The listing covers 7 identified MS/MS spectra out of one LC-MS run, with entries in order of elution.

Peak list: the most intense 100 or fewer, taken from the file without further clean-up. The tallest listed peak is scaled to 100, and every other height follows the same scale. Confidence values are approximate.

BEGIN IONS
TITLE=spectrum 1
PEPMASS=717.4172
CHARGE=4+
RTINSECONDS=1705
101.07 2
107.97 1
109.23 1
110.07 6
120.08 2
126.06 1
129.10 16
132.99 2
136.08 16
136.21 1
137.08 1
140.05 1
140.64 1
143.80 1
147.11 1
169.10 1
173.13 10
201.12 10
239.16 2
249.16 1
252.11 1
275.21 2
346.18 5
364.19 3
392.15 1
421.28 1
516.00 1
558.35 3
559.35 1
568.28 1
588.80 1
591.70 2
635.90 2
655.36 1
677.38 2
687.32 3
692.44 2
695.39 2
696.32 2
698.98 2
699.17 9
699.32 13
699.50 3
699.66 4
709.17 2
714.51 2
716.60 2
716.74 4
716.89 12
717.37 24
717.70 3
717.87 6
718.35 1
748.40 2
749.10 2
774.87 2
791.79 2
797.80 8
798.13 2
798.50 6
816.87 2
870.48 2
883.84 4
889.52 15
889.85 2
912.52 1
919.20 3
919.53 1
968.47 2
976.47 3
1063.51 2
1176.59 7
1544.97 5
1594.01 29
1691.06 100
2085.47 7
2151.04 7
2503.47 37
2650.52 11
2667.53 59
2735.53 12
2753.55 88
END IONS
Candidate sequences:
- ISYLQREATNPPIIQEEKPKKKKK (90%)
Molecular formula: C129H220N36O37; Backbone bonds with an ion: 9 of 23; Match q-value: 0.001; Residues the ladder does not order: L4-N10, P12-I13, Q15-K22
Ion assignments: 147.11 = y1+; 275.21 = y2+; 635.90 = y10++; 692.44 = y11++; 1594.01 = y13+; 1691.06 = y14+; 2503.47 = y21+; 889.52 = y22+++; 2753.55 = y23+; 201.12 = b2+; 364.19 = b3+; 1176.59 = b10+; 588.80 = b10++; 129.10 = y1-H2O+; 2735.53 = y23-H2O+; 346.18 = b3-H2O+; 173.13 = a2+; 421.28 = int PPII; 101.07 = imm. Q; 136.08 = imm. Y; 137.08 = imm. Y iso1

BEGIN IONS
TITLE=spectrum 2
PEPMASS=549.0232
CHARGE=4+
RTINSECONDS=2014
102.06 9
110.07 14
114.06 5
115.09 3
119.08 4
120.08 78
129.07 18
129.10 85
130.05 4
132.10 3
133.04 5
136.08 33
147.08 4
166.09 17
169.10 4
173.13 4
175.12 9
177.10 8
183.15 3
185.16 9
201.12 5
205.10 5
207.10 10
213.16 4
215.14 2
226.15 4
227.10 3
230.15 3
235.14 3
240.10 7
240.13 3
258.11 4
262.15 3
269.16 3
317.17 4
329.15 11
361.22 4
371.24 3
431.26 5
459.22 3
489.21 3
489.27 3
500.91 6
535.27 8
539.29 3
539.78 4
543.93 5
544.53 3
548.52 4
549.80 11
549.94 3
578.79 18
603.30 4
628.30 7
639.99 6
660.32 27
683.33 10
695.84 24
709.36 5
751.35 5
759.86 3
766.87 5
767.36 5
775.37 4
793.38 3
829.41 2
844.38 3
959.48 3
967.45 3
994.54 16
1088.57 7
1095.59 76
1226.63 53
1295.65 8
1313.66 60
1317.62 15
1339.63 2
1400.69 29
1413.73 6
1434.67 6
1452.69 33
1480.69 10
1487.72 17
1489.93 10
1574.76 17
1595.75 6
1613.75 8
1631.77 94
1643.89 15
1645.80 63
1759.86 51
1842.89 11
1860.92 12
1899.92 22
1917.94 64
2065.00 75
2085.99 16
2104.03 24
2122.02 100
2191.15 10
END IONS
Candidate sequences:
- AGFGTKGSSSSMTSRVYQVSR (99%)
Molecular formula: C91H149N29O32S; Backbone bonds with an ion: 17 of 20; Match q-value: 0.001; Residues the ladder does not order: S14-Y17
Ion assignments: 175.12 = y1+; 262.15 = y2+; 361.22 = y3+; 489.27 = y4+; 994.54 = y8+; 1095.59 = y9+; 1226.63 = y10+; 1313.66 = y11+; 1400.69 = y12+; 1487.72 = y13+; 1574.76 = y14+; 1631.77 = y15+; 1759.86 = y16+; 1860.92 = y17+; 1917.94 = y18+; 959.48 = y18++; 639.99 = y18+++; 2065.00 = y19+; 2122.02 = y20+; 129.07 = b2+; 793.38 = b9+; 967.45 = b11+; 539.29 = y9-H2O++; 539.78 = y9-NH3++; 1295.65 = y11-H2O+; 1613.75 = y15-H2O+; 1842.89 = y17-H2O+; 1899.92 = y18-H2O+; 2104.03 = y20-H2O+; 775.37 = b9-H2O+; 844.38 = b17-NH3++; 177.10 = int GF-CO; 205.10 = int GF; 230.15 = int TK; 120.08 = imm. F; 136.08 = imm. Y

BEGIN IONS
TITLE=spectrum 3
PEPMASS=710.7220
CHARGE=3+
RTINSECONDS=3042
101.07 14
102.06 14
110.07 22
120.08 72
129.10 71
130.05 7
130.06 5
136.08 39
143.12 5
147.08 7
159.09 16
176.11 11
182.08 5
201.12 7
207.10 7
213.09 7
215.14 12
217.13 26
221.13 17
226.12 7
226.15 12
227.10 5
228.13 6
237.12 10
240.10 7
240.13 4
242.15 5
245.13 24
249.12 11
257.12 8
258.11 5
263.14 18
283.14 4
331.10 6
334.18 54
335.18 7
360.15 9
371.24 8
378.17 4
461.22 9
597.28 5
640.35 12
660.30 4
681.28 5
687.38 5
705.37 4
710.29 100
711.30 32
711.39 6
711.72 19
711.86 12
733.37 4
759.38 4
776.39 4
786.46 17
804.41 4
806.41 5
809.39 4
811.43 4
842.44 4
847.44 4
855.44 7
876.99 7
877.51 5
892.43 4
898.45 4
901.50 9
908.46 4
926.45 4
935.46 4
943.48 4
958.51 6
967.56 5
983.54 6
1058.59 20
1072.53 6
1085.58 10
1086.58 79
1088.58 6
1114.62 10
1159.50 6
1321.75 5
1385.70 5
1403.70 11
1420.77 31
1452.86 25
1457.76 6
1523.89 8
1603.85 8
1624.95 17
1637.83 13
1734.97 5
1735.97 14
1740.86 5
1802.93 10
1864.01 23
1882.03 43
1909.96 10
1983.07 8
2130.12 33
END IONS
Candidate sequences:
- FTEQTAPKIFGGEIKTHIL (99%)
Molecular formula: C99H156N24O28; Backbone bonds with an ion: 10 of 18; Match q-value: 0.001; Residues the ladder does not order: P7-I9, G11-K15, T16-H17
Ion assignments: 242.15 = y4++; 967.56 = y9+; 1114.62 = y10+; 1452.86 = y13+; 1523.89 = y14+; 1624.95 = y15+; 876.99 = y16++; 1882.03 = y17+; 1983.07 = y18+; 249.12 = b2+; 378.17 = b3+; 943.48 = b17++; 1734.97 = y16-H2O+; 1735.97 = y16-NH3+; 1864.01 = y17-H2O+; 983.54 = y18-NH3++; 360.15 = b3-H2O+; 660.30 = b6-H2O+; 221.13 = a2+; 101.07 = imm. Q; 102.06 = imm. E; 110.07 = imm. H; 120.08 = imm. F

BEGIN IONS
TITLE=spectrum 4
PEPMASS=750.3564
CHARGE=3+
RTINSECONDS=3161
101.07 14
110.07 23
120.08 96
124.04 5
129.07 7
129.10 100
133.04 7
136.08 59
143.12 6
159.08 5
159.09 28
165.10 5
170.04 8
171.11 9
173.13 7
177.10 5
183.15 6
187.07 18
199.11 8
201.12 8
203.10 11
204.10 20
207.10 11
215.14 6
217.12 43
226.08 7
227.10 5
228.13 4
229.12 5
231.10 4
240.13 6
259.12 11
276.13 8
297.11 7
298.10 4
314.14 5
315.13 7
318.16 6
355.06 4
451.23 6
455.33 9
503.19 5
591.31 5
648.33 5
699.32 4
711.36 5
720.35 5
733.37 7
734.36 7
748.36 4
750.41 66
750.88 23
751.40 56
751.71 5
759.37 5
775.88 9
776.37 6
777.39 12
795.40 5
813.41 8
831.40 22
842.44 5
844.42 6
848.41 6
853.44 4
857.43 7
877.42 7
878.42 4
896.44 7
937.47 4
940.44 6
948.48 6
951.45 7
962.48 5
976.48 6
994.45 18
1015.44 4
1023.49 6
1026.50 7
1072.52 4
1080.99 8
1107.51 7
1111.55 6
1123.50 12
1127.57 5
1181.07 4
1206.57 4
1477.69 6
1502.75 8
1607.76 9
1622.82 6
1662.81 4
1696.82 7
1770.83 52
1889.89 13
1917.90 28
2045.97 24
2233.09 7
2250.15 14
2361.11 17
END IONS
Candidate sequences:
- VKTNC[+57.0215]DLYEKLGEYGFQNA (90%)
Molecular formula: C99H149N25O33S; Backbone bonds with an ion: 8 of 18; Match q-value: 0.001; Residues the ladder does not order: V1-L7, K10-G12, Y14-G15, N18-A19
Ion assignments: 204.10 = y2+; 699.32 = y6+; 831.40 = b7+; 994.45 = b8+; 1123.50 = b9+; 711.36 = b12++; 775.88 = b13++; 1770.83 = b15+; 1917.90 = b16+; 2045.97 = b17+; 1023.49 = b17++; 187.07 = y2-NH3+; 314.14 = y3-H2O+; 315.13 = y3-NH3+; 848.41 = b14-H2O++; 877.42 = b15-NH3++; 120.08 = imm. F; 133.04 = imm. C(cam); 136.08 = imm. Y

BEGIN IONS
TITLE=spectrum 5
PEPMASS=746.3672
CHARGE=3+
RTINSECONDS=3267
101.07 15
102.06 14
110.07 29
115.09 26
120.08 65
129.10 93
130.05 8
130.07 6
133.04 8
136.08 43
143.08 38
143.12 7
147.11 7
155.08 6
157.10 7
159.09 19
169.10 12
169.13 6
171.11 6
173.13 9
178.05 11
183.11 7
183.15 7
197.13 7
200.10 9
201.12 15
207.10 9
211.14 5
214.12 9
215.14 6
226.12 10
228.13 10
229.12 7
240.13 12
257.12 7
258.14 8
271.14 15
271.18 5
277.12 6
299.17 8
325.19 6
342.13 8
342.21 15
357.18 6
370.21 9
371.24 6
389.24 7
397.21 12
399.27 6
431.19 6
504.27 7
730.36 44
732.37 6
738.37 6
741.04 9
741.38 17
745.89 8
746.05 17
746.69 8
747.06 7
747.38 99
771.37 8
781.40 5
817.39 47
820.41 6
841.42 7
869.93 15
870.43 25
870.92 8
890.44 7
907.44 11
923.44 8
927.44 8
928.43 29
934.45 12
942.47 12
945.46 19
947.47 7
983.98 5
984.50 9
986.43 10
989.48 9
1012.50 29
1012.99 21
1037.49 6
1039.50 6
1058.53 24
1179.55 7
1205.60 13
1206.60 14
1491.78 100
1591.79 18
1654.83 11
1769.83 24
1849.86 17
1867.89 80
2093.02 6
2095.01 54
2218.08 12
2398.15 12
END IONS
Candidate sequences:
- AAAGVEFEEKFIQSPEDLEK (99%)
Molecular formula: C100H153N23O35; Backbone bonds with an ion: 14 of 19; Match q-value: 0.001; Residues the ladder does not order: E8-K10, P15-E16, L18-E19
Ion assignments: 147.11 = y1+; 389.24 = y3+; 504.27 = y4+; 730.36 = y6+; 817.39 = y7+; 945.46 = y8+; 1058.53 = y9+; 1205.60 = y10+; 1591.79 = y13+; 869.93 = y14++; 1867.89 = y15+; 934.45 = y15++; 983.98 = y16++; 1012.50 = y17++; 2095.01 = y18+; 143.08 = b2+; 214.12 = b3+; 271.14 = b4+; 370.21 = b5+; 1179.55 = b11+; 129.10 = y1-H2O+; 258.14 = y2-H2O+; 927.44 = y8-H2O+; 928.43 = y8-NH3+; 1849.86 = y15-H2O+; 1039.50 = y18-NH3++; 1037.49 = b19-NH3++; 115.09 = a2+; 342.21 = a5+; 157.10 = int GV; 200.10 = int AAG; 201.12 = int VE-CO; 228.13 = int AGV; 229.12 = int VE; 277.12 = int EF; 299.17 = int AAGV; 342.13 = int PED; 357.18 = int AGVE; 101.07 = imm. Q; 102.06 = imm. E; 120.08 = imm. F; 1206.60 = y10+ iso1

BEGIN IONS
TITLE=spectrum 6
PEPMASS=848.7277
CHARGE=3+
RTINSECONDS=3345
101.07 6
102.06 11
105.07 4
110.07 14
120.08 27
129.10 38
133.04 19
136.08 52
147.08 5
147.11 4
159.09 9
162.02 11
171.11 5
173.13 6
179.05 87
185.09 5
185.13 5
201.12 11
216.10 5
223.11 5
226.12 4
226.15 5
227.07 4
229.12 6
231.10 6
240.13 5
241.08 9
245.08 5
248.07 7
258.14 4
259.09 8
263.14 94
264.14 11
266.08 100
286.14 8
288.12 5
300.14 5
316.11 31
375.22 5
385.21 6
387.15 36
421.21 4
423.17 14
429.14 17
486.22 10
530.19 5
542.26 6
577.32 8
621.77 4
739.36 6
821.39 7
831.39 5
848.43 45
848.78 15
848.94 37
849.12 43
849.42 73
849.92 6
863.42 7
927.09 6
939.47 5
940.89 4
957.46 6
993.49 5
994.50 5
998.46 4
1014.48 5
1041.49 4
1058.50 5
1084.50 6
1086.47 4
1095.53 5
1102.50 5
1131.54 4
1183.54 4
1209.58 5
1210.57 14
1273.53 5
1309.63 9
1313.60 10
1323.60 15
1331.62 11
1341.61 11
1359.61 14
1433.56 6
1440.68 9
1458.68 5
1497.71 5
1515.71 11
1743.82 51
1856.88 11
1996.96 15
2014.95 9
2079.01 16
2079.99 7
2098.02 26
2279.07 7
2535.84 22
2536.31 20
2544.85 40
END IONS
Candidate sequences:
- EEEDKKEDVGTVVGIDLGTTYSC[+57.0215] (99%)
Molecular formula: C106H170N26O44S; Backbone bonds with an ion: 12 of 22; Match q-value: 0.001; Residues the ladder does not order: E3-V9, G10-V12, I15-D16
Ion assignments: 179.05 = y1+; 266.08 = y2+; 429.14 = y3+; 530.19 = y4+; 1086.47 = y10+; 259.09 = b2+; 1102.50 = b9+; 1359.61 = b12+; 1458.68 = b13+; 1515.71 = b14+; 1743.82 = b16+; 1856.88 = b17+; 957.46 = b18++; 2014.95 = b19+; 1058.50 = b20++; 2279.07 = b21+; 1183.54 = b22++; 248.07 = y2-H2O+; 241.08 = b2-H2O+; 621.77 = b11-H2O++; 1341.61 = b12-H2O+; 1440.68 = b13-H2O+; 1497.71 = b14-H2O+; 863.42 = b16-H2O++; 1996.96 = b19-H2O+; 2098.02 = b20-H2O+; 1131.54 = b21-NH3++; 102.06 = a1+; 231.10 = a2+; 1331.62 = a12+; 171.11 = int GI; 173.13 = int TV-CO; 201.12 = int TV; 227.07 = int ED-H2O; 229.12 = int ID; 240.13 = int KE-H2O; 245.08 = int ED; 258.14 = int KE; 286.14 = int GID; 133.04 = imm. C(cam); 136.08 = imm. Y

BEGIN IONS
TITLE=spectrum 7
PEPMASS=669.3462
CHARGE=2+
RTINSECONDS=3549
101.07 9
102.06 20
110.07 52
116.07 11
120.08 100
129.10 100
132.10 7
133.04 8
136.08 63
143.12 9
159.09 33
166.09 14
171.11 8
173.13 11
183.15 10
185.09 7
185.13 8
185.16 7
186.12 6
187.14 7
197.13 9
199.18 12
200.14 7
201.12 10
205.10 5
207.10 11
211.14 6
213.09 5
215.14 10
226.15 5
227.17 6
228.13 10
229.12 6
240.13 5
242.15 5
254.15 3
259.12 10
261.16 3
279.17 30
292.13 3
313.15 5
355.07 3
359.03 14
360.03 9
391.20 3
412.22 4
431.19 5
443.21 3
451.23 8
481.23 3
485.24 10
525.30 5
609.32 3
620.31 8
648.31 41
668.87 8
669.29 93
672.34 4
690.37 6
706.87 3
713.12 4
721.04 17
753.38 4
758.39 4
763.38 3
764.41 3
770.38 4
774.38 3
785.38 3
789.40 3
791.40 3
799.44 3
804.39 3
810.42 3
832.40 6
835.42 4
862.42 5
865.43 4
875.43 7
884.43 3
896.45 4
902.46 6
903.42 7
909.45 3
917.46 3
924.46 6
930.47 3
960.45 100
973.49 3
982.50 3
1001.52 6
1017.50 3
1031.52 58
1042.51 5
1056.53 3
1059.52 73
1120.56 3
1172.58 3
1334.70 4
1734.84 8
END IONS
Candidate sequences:
- DRNVYPSAGVLF (99%)
Molecular formula: C61H92N16O18; Backbone bonds with an ion: 7 of 11; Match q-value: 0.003; Residues the ladder does not order: D1-V4, P6-S7
Ion assignments: 166.09 = y1+; 279.17 = y2+; 690.37 = y7+; 485.24 = b4+; 648.31 = b5+; 832.40 = b7+; 903.42 = b8+; 960.45 = b9+; 1059.52 = b10+; 835.42 = y8-H2O+; 443.21 = b8-H2O++; 1042.51 = b10-NH3+; 620.31 = a5+; 804.39 = a7+; 1031.52 = a10+; 228.13 = int AGV; 313.15 = int PSAG; 412.22 = int PSAGV; 525.30 = int PSAGVL; 120.08 = imm. F; 136.08 = imm. Y

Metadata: Sample origin: Mus musculus. Sample conditions: extract: 80% acetonitrile supernatant, HLB solid phase extraction, reduced and alkylated peptides. Undigested sample; no protease applied. Analysis was carried out on Q Exactive.